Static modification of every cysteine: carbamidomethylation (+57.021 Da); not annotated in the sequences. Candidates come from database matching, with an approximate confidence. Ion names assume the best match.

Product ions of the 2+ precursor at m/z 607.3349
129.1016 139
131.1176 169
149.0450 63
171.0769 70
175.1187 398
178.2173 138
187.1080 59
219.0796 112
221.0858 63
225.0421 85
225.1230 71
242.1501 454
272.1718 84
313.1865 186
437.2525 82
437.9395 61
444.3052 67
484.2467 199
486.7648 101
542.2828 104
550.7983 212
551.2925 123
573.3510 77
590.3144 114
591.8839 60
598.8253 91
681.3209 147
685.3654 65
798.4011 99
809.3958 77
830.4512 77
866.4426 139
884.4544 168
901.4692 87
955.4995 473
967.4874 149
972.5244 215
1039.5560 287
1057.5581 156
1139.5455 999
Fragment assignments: 175.1187 -> y1, 225.1230 -> b2-17, 242.1501 -> b2, 313.1865 -> b3, 444.3052 -> y3, 486.7648 -> y8(2+), 542.2828 -> y9-17(2+), 550.7983 -> y9(2+), 573.3510 -> y4, 598.8253 -> parent-17(2+), 685.3654 -> y5-17, 830.4512 -> y6, 884.4544 -> y7-17, 955.4995 -> y8-17, 972.5244 -> y8, 1039.5560 -> b9
Peptide call: LQAAQEELRR
Chance of being right: 99%
Modifications: none
Molecular formula: C50H88N18O17
Calculated monoisotopic mass: 1212.6575 Da
Matched intensity: 47%
Cleavages seen: 7 of 9
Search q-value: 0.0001
Measured neutral mass: 1212.655 Da
Order not shown by the fragments: Q5-E6, L8-R9

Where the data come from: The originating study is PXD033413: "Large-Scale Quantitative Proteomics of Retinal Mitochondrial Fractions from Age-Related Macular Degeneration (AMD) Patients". The sample comes from Homo sapiens. Recorded for this sample: material: retinal pigment epithelium, organelle-enriched fraction; clinical group: early AMD (Minnesota Grading System stage 2). Proteolytic enzyme: trypsin. Spectra from Orbitrap Fusion Lumos.